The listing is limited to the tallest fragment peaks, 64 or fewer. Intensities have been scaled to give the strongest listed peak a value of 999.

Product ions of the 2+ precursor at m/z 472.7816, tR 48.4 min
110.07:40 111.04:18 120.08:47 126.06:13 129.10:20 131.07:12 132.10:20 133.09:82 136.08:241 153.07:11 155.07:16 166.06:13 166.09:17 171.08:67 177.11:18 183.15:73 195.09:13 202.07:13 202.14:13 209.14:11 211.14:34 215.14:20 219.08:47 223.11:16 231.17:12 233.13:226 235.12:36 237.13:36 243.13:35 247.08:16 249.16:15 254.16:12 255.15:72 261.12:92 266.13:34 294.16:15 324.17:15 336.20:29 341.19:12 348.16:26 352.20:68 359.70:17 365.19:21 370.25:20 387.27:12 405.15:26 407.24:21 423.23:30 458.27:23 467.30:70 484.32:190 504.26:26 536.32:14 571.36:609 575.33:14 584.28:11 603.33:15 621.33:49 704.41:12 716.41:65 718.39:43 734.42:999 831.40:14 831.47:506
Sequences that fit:
#1 LPYSPRVL 99%
Modifications: none; Molecular formula: C45H73N11O11; Error: -0.5 ppm; Cleavages seen: 7 of 7; Protein's organism: Homo sapiens
Peaks accounted for:
- y1, 132.10
- y2, 231.17
- y3, 387.27
- y4, 484.32
- y5, 571.36
- y6, 734.42
- y7, 831.47
- b2, 211.14
- b7^2, 407.24
- y3-17, 370.25
- y4-17, 467.30
- y6-18, 716.41
- a2, 183.15
- internal PY-28, 233.13
- internal PR, 254.16
- internal PY, 261.12
- internal SPR, 341.19
- internal PYS, 348.16
- internal YSPR, 504.26
- Imm-Y, 136.08

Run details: Source species: Homo sapiens. Sample details: material: lung tumor tissue; clinical group: non-small cell lung carcinoma; extract: MHC class I immunoprecipitation (W6/32), eluted peptides. Proteolytic digestion was not part of the sample preparation. The mass spectrometer was orbitrap.